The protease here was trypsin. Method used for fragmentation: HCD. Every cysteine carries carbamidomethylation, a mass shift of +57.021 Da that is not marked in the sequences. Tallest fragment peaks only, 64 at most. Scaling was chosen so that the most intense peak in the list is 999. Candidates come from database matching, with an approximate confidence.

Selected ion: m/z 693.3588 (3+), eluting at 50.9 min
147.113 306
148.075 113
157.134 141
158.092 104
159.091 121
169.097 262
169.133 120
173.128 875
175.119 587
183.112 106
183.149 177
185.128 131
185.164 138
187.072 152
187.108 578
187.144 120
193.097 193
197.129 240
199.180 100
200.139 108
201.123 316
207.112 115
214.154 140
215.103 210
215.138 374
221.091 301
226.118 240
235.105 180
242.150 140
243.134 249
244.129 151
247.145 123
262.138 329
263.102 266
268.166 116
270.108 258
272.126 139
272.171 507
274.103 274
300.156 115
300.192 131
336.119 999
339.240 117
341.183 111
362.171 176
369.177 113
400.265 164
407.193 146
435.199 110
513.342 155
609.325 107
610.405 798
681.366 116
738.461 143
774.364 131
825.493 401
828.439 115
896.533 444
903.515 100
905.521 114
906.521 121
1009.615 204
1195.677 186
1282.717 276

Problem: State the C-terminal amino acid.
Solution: Arginine, i.e. R.

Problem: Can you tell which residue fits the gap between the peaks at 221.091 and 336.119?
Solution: Measured gap 115.028 versus residue mass 115.027: a match to aspartate (D).

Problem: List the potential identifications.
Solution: YGDVFDVSGELASQPIKPR
Reliability: confident

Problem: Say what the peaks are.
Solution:
y1 175.12
y2 272.17
y3 400.27
y5 610.41
y6 738.46
y7 825.49
y8 896.53
y9 1009.62
y11 1195.68
y12 1282.72
b2 221.09
b3 336.12
y1-NH3 158.09
a2 193.10
internal VSG-H2O 226.12
internal VSG 244.13
internal SGE 274.10
internal GEL 300.16
internal PIK 339.24
internal DVF 362.17

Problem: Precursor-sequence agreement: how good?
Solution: The mass error is +3.1 ppm, as the calculated m/z is 693.3566.

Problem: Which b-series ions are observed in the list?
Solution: b2 and b3.

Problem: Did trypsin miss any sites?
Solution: There are none.

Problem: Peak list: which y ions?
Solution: y1, y2, y3, y5, y6, y7, y8, y9, y11 and y12.